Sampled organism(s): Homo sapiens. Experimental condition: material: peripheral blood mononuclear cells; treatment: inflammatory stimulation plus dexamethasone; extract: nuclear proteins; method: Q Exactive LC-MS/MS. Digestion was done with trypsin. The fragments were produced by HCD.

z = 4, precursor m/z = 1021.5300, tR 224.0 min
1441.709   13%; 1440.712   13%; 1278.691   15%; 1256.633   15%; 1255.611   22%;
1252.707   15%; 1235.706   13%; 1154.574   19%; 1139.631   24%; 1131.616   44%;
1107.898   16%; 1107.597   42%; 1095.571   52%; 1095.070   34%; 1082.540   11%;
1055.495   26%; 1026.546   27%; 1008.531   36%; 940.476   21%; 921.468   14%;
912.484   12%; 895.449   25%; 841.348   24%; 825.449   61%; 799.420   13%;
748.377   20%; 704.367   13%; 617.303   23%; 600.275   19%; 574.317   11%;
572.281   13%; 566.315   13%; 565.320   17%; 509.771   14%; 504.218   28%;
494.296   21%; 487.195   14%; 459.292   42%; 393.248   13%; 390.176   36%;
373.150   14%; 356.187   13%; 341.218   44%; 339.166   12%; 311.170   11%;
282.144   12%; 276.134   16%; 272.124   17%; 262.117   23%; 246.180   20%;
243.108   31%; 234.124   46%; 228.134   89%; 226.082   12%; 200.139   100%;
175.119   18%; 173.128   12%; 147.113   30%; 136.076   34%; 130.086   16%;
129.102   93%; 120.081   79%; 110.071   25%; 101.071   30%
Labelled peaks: 101.071: Q immonium, 110.071: H immonium, 120.081: F immonium, 129.102: y1-H2O, 130.086: y1-NH3, 147.113: y1, 173.128: y3++, 234.124: a2, 246.180: y2, 262.117: b2, 282.144: internal PPS, 373.150: b3-NH3, 390.176: b3, 459.292: y5, 487.195: b4-NH3, 504.218: b4, 574.317: y6, 600.275: b5-NH3, 617.303: b5, 748.377: y8, 895.449: y9, 940.476: b8-H2O, 1008.531: y10, 1095.070: y21++, 1095.571: y21++ isotope, 1107.597: y11, 1235.706: y12
Candidate: NFQNIFPPSATLHLSNIPPSVSEEDLKVLFSSN(deam)GGVVK (prob. 90%)
PTMs: deamidation on N33
Bonds covered: 15 of 37
Protein match: Polypyrimidine tract-binding protein 1 (PTBP1, P26599)
Position in protein: 471-508
Organism: Homo sapiens